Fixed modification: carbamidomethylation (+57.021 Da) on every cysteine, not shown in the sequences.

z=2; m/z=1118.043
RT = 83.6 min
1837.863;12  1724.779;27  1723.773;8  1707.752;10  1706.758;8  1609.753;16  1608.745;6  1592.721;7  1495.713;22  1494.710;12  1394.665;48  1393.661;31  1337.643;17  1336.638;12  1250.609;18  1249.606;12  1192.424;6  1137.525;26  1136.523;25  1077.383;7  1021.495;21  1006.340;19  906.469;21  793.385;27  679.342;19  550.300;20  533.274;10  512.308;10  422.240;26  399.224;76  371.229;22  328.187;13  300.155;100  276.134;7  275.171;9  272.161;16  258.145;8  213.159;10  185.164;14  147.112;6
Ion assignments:
147.112 → y1
185.164 → internal-IV-CO
213.159 → internal-IV
258.145 → y2-NH3
272.161 → a3
275.171 → y2
276.134 → internal-QF
300.155 → b3
328.187 → internal-DIV
371.229 → a4
399.224 → b4
422.240 → y3
512.308 → b5
533.274 → y4-NH3
550.300 → y4
679.342 → y5
793.385 → y6
906.469 → y7
1021.495 → y8
1136.523 → y9
1137.525 → y9 iso1
1249.606 → y10
1250.609 → y10 iso1
1336.638 → y11
1337.643 → y11 iso1
1393.661 → y12
1394.665 → y12 iso1
1494.710 → y13
1495.713 → y13 iso1
1608.745 → y14
1706.758 → y15-NH3
1707.752 → y15-NH3 iso1
1723.773 → y15
Candidate peptides:
1. ADIVIDNTGSLDDLNEQFQK, probability 0.99
Formula: C95H151N25O37
Monoisotopic mass: 2234.0703 Da
Matched intensity: 88%
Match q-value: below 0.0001
Source protein: Dephospho-CoA kinase (KIW84_031001, A0A9D4XTV7)
Residues: 171-190
Measured neutral mass: 2234.071 Da
Order taken from the database: A1-I3

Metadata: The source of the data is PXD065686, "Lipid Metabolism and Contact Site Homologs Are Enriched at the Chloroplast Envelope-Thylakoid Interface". The sample derives from Lathyrus oleraceus. Sample details: material: chloroplast membrane fraction; extract: sucrose gradient membrane fraction, in-gel tryptic digest. Protein cleavage by trypsin. The experiment used Orbitrap Eclipse as its mass spectrometer.